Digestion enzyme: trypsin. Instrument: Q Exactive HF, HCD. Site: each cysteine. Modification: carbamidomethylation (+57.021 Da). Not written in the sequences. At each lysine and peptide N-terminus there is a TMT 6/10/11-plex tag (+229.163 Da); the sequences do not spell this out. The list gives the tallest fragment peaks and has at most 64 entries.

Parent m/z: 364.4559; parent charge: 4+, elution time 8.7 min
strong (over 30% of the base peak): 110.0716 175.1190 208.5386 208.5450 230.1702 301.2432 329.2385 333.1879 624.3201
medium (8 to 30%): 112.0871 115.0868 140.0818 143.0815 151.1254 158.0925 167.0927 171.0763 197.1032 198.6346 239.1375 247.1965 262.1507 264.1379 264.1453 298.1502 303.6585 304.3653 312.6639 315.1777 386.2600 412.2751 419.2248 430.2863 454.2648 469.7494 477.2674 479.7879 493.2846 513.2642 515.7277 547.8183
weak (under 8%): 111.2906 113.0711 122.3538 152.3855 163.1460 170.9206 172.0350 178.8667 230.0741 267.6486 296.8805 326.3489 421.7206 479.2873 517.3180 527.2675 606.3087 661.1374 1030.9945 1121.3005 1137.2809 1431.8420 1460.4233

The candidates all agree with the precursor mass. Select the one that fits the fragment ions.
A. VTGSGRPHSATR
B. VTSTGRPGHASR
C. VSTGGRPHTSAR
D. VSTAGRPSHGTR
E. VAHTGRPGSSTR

The answer is B, VTSTGRPGHASR. In terms of matched b and y ions, the counts are 4 for A, 14 for B, 5 for C, 6 for D and 2 for E.

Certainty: 0.99
Labelled peaks:
- H immonium, 110.07
- cleaved tag, 230.17
- y3, 333.19
- b1, 329.24
- y6, 624.32
- a1, 301.24
- y1, 175.12
- b2, 430.29
- b2-H2O, 412.28
- y1-NH3, 158.09
- y2, 262.15
- y9++, 469.75
- y6++, 312.66
- y10++, 513.26
- y6-H2O++, 303.66
- b8++, 493.28
- R-NH3 immonium, 112.09
- y3-H2O, 315.18
- y8++, 419.22
- y5++, 264.14
- y6-H2O, 606.31
- b3, 517.32
- y5, 527.27